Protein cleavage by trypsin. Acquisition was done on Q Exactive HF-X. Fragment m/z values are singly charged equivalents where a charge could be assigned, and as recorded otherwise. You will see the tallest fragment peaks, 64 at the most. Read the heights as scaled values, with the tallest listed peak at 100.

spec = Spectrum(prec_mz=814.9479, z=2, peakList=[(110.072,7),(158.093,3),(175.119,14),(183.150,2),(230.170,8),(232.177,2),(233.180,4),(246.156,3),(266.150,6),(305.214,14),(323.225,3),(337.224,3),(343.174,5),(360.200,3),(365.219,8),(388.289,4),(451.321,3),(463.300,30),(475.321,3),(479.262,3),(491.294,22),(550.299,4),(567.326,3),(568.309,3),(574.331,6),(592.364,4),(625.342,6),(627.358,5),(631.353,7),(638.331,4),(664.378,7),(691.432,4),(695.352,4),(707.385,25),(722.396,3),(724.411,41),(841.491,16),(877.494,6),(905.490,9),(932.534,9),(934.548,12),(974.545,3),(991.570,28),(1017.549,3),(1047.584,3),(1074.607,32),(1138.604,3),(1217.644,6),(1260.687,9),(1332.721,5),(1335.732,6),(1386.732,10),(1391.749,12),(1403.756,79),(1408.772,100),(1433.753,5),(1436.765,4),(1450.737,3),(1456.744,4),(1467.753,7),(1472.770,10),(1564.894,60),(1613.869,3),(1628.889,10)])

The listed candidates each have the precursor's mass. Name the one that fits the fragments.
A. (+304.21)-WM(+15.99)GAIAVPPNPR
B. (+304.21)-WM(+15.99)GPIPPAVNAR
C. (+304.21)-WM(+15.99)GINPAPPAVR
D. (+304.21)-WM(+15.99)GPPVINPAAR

The peptide is (+304.21)-WM(+15.99)GPIPPAVNAR (B). How many b and y ions does each candidate match? 7 for A, 12 for B, 7 for C and 8 for D.

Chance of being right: 99%
Assigned peaks:
| m/z | ion |
|---|---|
| 158.093 | y1-NH3 |
| 175.119 | y1 |
| 246.156 | y2 |
| 266.150 | int PPA |
| 305.214 | tag ion |
| 343.174 | y3-NH3 |
| 360.200 | y3 |
| 365.219 | int GPIP |
| 463.300 | a1 |
| 479.262 | int PPAVN |
| 491.294 | b1 |
| 550.299 | int PPAVNA |
| 574.331 | b2-CH4SO |
| 627.358 | y6 |
| 631.353 | b3-CH4SO |
| 638.331 | b2 |
| 695.352 | b3 |
| 707.385 | y7-NH3 |
| 724.411 | y7 |
| 841.491 | b5-CH4SO |
| 877.494 | a5 |
| 905.490 | b5 |
| 934.548 | y9 |
| 974.545 | y10-NH3 |
| 991.570 | y10 |
| 1074.607 | y11-CH4SO |
| 1138.604 | y11 |
| 1436.765 | b11-H2O |
| 1628.889 | precursor |